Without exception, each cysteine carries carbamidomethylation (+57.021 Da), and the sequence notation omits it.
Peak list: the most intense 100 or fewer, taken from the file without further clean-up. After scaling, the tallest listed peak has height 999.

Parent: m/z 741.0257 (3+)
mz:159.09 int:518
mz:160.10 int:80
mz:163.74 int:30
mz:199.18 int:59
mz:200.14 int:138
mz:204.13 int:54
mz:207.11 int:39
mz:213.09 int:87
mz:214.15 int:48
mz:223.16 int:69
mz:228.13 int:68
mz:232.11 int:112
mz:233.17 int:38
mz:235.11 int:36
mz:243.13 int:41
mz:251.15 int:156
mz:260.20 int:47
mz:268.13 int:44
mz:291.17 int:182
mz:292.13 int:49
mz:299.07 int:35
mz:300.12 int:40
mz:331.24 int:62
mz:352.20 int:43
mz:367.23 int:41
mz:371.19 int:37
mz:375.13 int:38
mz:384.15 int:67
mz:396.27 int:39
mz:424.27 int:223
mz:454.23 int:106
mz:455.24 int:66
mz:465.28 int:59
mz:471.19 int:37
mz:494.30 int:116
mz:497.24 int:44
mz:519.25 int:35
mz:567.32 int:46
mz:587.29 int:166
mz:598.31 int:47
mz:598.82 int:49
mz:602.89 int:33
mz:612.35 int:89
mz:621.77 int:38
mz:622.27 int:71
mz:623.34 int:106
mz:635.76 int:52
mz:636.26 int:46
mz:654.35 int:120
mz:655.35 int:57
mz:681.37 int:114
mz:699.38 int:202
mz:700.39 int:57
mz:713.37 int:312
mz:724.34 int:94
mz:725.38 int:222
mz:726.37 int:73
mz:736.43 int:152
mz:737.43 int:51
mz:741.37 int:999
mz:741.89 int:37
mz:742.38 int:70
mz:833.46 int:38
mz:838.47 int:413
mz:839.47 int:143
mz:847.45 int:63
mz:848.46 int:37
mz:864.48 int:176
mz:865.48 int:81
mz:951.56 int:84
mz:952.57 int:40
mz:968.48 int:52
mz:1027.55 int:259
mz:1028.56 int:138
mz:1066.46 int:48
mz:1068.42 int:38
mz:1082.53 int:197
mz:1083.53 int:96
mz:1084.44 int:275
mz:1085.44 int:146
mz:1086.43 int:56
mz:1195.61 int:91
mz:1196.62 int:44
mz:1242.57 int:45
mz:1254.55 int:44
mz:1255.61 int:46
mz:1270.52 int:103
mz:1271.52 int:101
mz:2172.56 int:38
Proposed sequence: CVDIHESENWILASLYSGK [99%]
Modifications: only the fixed ones
Calculated mass: 2220.0521 Da
Precursor mass error: +1.4 ppm
Bond coverage: 10 of 18
Observed mass: 2220.055 Da
Order not shown by the fragments: C1-D3, I4-N9, G18-K19
Annotated peaks:
m/z 159.09: imm W
m/z 838.47: y8
m/z 1084.44: b9
m/z 725.38: y7
m/z 291.17: y3
m/z 1085.44: b9 iso1
m/z 839.47: y8 iso1
m/z 654.35: y6
m/z 232.11: a2
m/z 454.23: y4
m/z 1270.52: b10
m/z 1271.52: b10 iso1
m/z 951.56: y9
m/z 160.10: imm W iso1
m/z 455.24: y4 iso1
m/z 655.35: y6 iso1
m/z 1086.43: b9 iso2
m/z 204.13: y2
m/z 635.76: b10(2+)
m/z 636.26: b10(2+) iso1
m/z 567.32: y5
m/z 952.57: y9 iso1
m/z 375.13: b3
Probable co-eluting peptide: HLTIFSPDGNLYQIEYAIK, 3+, precursor 741.39. Ions: b2 251.15, y2 260.20, y3 331.24, b3 352.20, b4 465.28, y4 494.30, b5 612.35, y5 623.34, b6 699.38, y6 736.43, y7 864.48, b9 968.48, y8 1027.55, b10 1082.53, b11 1195.61

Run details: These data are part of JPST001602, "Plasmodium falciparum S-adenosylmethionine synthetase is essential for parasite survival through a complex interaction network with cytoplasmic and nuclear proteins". Sample details: organism: Plasmodium falciparum; strain: NF54; extract: streptavidin pull-down of biotinylated proteins; method: nanoLC-MS/MS Orbitrap Exploris 480 DDA positive mode. Proteolysis was carried out with trypsin. The spectra were recorded with HCD fragmentation.